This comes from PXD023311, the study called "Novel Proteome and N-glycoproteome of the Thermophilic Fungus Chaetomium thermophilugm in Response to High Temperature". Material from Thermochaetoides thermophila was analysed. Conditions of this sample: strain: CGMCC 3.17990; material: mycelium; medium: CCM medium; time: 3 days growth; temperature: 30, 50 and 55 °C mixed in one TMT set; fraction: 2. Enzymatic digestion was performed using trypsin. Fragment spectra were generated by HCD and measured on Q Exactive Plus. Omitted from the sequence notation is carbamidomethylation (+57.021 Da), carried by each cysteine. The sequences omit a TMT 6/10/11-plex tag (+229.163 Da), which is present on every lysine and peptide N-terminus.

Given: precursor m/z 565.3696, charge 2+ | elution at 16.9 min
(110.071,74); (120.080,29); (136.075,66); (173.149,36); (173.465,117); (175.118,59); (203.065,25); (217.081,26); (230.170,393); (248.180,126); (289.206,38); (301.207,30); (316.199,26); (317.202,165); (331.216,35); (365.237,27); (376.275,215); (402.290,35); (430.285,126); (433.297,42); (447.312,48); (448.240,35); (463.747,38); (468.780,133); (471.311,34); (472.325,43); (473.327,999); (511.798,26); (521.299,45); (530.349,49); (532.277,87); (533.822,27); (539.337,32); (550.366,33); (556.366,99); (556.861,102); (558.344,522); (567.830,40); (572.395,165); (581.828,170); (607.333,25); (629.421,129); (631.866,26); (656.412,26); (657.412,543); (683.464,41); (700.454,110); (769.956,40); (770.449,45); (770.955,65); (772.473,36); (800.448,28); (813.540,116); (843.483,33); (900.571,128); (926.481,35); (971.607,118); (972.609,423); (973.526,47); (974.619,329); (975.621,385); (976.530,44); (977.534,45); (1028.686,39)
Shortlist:
1. AGISVPK [0.85]
2. AGLSVPK [0.05]
These differ only by I and L, which have the same mass.
Modifications: only the fixed ones | Calculated monoisotopic mass: 1128.7272 Da | Precursor error: -2.3 ppm | Share of listed intensity explained: 45% | Precursor neutral mass: 1128.725 Da | Residues the ladder does not order: G2-I3
What each peak is (top candidate): y2 at 473.327, b5 at 657.412, b4 at 558.344, intact tag at 230.170, y1 at 376.275, y3 at 572.395, a5 at 629.421, precursor-NH3^2 at 556.861, precursor-H2O^2 at 556.366, a4 at 530.349, b3 at 471.311, b1 at 301.207